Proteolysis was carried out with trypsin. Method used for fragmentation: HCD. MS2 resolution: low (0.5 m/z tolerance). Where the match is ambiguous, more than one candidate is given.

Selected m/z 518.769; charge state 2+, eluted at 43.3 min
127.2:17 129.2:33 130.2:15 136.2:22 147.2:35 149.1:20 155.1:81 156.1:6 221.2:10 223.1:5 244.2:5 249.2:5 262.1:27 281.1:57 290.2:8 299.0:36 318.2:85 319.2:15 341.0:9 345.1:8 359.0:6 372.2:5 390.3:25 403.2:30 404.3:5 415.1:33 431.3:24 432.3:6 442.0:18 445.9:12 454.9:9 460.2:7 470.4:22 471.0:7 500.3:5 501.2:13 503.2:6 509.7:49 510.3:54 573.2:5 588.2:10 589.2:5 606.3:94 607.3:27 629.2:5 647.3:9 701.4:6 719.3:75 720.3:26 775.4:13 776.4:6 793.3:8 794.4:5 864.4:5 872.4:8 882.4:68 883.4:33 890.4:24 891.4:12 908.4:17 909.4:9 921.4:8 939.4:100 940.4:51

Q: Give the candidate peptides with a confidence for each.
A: PGYLSEKDK [99%]

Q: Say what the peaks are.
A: a2+ 127.2 | immonium Y 136.2 | y1+ 147.2 | b2+ 155.1 | y2-H2O+ 244.2 | y2+ 262.1 | a3+ 290.2 | b3+ 318.2 | y3-H2O+ 372.2 | y3+ 390.3 | b4+ 431.3 | b4+ isotope 432.3 | y7++ 442.0 | b8++ 445.9 | y8++ 470.4 | b5-H2O+ 500.3 | prec-H2O++ 509.7 | y5+ 606.3 | y5+ isotope 607.3 | b6-H2O+ 629.2 | b6+ 647.3 | y6-H2O+ 701.4 | y6+ 719.3 | y6+ isotope 720.3 | b7+ 775.4 | b7+ isotope 776.4 | y7-H2O+ 864.4 | b8-H2O+ 872.4 | y7+ 882.4 | y7+ isotope 883.4 | b8+ 890.4 | b8+ isotope 891.4 | y8-H2O+ 921.4 | y8+ 939.4 | y8+ isotope 940.4

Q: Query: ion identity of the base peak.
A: m/z 939.4 is due to y8+, that is, the last 8 residues (GYLSEKDK), charge 1+.

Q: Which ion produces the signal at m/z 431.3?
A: The identity of the m/z 431.3 peak is b4+: the first 4 residues (PGYL), charge 1+.